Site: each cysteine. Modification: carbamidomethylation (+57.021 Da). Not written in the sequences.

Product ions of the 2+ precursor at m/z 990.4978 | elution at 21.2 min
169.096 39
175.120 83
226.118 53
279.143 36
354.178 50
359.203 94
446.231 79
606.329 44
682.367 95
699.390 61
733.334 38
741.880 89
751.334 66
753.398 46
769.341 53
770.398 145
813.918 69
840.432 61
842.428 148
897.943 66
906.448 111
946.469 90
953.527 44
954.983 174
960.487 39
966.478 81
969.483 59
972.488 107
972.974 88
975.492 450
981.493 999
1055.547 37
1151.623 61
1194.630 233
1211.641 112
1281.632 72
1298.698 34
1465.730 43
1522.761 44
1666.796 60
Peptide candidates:
* APQGSGPSSPGSLSAPRSPSR | very strong
PTMs: none; Mass error: -0.5 ppm; Explained intensity: 78%; Bonds covered: 12 of 20; Neutral mass: 1978.981 Da
What each peak is: parent-H2O++ at 981.493, y_12-NH3+ at 1194.630, y_20++ at 954.983, y_18++ at 842.428, y_16++ at 770.398, y_12+ at 1211.641, y_19++ at 906.448, y_6-NH3+ at 682.367, y_3+ at 359.203, y_20-NH3++ at 946.469, y_15++ at 741.880, y_1+ at 175.120, y_4+ at 446.231, b_15+ at 1281.632, y_17++ at 813.918, y_19-NH3++ at 897.943, b_9-H2O+ at 751.334, y_6+ at 699.390, y_8-NH3+ at 840.432, y_18-NH3+ at 1666.796, int. PQ at 226.118, b_9+ at 769.341, b_4+ at 354.178, y_7-NH3+ at 753.398, y_9-NH3+ at 953.527, y_12++ at 606.329, y_16-NH3+ at 1522.761, y_15-NH3+ at 1465.730, b_2+ at 169.096, b_3-H2O+ at 279.143, y_13+ at 1298.698

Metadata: Sample conditions: run type: standard. MS2 fragmentation method: HCD. The sample consists of synthetic peptides.